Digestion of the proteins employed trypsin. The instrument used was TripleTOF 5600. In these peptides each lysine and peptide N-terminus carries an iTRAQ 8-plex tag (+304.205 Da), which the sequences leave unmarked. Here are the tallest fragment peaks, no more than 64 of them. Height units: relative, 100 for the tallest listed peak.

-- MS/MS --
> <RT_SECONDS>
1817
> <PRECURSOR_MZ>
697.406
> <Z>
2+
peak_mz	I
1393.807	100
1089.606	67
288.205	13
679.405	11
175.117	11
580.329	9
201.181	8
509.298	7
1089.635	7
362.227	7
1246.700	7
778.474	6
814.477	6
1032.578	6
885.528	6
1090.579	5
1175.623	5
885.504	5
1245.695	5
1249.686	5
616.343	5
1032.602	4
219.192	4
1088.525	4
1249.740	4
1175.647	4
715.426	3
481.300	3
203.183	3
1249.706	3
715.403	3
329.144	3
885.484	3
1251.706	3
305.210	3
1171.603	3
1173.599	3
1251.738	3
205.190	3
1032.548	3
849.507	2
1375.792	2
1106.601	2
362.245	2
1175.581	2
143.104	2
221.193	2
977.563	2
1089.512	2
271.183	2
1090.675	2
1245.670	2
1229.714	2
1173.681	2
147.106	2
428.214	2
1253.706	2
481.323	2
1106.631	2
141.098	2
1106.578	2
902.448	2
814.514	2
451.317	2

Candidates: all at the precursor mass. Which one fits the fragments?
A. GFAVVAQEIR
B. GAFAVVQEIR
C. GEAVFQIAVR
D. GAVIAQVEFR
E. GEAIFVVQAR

Final answer: A, GFAVVAQEIR. b and y ion matches: 14 for A, 8 for B, 2 for C, 2 for D and 2 for E.

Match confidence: 99%
Fragment assignments: y1 175.117, y2 288.205, intact tag 305.210, internal AQE 329.144, b1 362.227, a2 481.300, b2 509.298, b3 580.329, y5 616.343, b4 679.405, y6 715.403, b5 778.474, y7 814.477, b6 849.507, y8 885.504, b7 977.563, y9 1032.578, b8-NH3 1089.606, b8 1106.601, p 1393.807